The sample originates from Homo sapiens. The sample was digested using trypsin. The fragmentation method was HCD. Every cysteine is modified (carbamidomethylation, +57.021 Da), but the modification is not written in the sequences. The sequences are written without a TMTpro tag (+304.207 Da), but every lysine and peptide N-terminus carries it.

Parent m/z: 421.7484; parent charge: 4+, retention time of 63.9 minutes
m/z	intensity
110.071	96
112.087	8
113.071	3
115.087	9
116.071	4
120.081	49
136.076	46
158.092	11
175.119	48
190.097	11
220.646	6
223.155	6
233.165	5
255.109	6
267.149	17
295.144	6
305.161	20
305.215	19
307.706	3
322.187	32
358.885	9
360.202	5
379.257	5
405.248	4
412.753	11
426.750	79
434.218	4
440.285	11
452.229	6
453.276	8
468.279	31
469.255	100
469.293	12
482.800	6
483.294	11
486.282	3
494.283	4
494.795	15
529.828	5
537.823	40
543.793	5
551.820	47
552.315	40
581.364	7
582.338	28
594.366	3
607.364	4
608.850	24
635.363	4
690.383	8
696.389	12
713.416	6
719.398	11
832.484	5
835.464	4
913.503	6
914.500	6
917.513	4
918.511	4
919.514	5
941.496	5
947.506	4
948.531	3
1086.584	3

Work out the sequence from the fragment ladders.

The precursor, m/z 421.7484 with charge state 4+, has neutral mass 1682.964 Da.

The y ladder begins at 19.018 (water plus a proton) and is read from the C-terminus:
y1 175.119: +156.101 = R
y2 322.187: +147.068 = F
y3 469.255: +147.068 = F
y4 582.338: +113.083 = L/I
y5 719.398: +137.060 = H
y6 832.484: +113.086 = L/I
Between the last y ion and the whole peptide (MH+): 851.49 = an unassigned stretch

From a start of one proton (1.007), the b ions read from the N-terminal end:
b1 468.279: +467.272 = Y with the terminal +304.21
b2 581.364: +113.085 = L/I
b3 696.389: +115.025 = D

Joining the ladders at b 696.389 and y 832.484: 156.11 = R

Calculated mass 1682.958 Da; matched peptide YIDRIHIFFR. These steps cannot tell L from I.

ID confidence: firm
Annotation: y1 175.119, y2 322.187, y3 469.255, y4 582.338, y5 719.398, y5++ 360.202, y6 832.484, y7++ 494.795, y8++ 552.315, y9++ 608.850, b1 468.279, b2 581.364, b3 696.389, b4++ 426.750, b5++ 483.294, b6++ 551.820, y1-NH3 158.092, y2-NH3 305.161, y3-NH3 452.229, y7-NH3++ 486.282, y8-NH3 1086.584, y8-NH3++ 543.793, b4-NH3 835.464, a1 440.285, internal FF-CO 267.149, internal FF 295.144, imm. H 110.071, imm. R-NH3 112.087, imm. F 120.081, imm. Y 136.076, intact tag 305.215